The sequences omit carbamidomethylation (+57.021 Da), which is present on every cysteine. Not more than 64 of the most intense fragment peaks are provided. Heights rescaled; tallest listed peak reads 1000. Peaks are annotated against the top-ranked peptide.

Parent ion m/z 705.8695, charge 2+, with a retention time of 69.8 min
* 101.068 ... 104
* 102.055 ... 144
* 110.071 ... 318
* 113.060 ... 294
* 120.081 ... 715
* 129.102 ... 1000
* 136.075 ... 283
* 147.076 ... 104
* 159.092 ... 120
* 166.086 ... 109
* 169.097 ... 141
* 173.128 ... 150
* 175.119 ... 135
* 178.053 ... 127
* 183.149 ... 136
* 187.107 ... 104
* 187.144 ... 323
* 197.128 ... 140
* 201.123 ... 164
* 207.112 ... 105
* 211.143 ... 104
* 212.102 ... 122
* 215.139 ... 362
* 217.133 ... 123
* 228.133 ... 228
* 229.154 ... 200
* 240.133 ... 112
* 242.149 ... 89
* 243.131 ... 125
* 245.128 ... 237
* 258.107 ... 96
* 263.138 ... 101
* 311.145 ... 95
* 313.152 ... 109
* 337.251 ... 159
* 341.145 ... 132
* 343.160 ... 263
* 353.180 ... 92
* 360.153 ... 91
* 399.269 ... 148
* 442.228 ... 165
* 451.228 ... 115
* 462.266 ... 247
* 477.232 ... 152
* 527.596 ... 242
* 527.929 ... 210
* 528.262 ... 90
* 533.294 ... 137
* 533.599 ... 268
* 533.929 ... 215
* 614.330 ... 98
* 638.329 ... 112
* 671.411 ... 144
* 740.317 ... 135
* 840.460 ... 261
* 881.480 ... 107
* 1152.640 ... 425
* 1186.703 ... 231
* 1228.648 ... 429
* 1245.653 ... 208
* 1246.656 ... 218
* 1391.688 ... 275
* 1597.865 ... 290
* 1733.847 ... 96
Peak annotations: E immonium 102.055, F immonium 120.081, y1 166.086, a2 187.144, b2-H2O 197.128, b2 215.139, y2 313.152, b11-H2O 2+ 614.330, b6 671.411, y6 740.317, b11 1245.653, b11 13C 1246.656
Likeliest peptide: TITKQVPNESFF 0.90
Formula: C65H99N15O20
Precursor error: +3.8 ppm
Bond coverage: 4 of 11
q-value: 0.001
Protein's organism: Mus musculus
Measured neutral mass: 1409.724 Da
Order taken from the database: T1-I2, T3-V6, P7-S10

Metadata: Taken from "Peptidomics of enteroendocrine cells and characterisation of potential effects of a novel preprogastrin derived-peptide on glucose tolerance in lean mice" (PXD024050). Sample origin: Mus musculus. Digestion protocol: none (no protease). The spectra were recorded on Q Exactive.